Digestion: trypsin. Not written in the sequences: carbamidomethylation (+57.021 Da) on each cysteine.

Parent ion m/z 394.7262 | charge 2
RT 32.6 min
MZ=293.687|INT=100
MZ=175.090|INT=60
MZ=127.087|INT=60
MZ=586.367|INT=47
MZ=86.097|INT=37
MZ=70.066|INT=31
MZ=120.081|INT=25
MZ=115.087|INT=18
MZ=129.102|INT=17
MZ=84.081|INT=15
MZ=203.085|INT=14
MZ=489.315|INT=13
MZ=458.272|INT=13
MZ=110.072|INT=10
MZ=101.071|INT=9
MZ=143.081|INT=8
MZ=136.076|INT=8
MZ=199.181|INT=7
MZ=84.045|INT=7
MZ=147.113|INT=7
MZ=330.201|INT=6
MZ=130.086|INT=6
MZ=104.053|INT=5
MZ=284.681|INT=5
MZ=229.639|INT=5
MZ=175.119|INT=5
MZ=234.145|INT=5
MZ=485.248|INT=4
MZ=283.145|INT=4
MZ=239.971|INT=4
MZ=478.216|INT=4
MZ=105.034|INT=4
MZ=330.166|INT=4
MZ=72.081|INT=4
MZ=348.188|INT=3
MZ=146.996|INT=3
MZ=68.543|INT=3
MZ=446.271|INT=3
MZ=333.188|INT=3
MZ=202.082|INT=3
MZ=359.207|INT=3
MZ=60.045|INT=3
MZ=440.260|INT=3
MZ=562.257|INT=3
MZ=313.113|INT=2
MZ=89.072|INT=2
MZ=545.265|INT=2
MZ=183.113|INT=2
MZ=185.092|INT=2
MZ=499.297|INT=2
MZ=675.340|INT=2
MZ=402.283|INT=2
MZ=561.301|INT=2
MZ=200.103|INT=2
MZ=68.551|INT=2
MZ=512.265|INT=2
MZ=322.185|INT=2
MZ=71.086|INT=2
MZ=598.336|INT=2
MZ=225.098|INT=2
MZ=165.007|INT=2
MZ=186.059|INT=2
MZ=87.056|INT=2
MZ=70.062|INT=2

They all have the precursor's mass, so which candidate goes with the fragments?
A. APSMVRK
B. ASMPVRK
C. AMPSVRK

Answer: C

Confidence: secure, 99%
Peak labels: 147.113 [y1], 402.283 [y3], 489.315 [y4], 586.367 [y5], 293.687 [y5^2], 359.207 [y6^2], 203.085 [b2], 129.102 [y1-18], 130.086 [y1-17], 284.681 [y5-18^2], 175.090 [a2], 185.092 [int PS], 440.260 [int PSVR], 60.045 [immonium S], 70.066 [immonium P], 72.081 [immonium V], 84.081 [immonium K-17], 104.053 [immonium M]